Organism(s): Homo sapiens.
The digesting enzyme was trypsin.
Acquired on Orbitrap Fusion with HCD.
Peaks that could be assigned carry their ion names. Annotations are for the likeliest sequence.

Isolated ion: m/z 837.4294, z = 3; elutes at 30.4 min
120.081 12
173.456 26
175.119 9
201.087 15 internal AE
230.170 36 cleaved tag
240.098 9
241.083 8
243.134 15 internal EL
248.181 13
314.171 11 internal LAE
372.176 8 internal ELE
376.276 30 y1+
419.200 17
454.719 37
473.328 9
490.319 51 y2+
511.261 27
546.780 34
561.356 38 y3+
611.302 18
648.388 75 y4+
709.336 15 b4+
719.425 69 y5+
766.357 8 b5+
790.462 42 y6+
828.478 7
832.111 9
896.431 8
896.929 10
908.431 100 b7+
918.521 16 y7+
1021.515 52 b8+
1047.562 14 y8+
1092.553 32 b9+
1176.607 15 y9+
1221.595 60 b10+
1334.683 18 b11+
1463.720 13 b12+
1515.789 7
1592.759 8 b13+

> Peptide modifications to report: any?
Yep: a TMT 6/10/11-plex tag on the N-terminus and a TMT 6/10/11-plex tag on K20.

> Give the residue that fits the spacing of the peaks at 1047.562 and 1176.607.
With a residue mass of 129.043, glutamate (E) matches the gap of 129.045.

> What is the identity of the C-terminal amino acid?
K, lysine.

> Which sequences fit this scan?
[+229.1629]-YSNDGAALAELEEQAASANK[+229.1629] [confident]

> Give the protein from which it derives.
A-kinase anchor protein 4 (AKAP4, Q5JQC9), residues 714 to 733.

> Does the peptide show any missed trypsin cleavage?
Count: 0.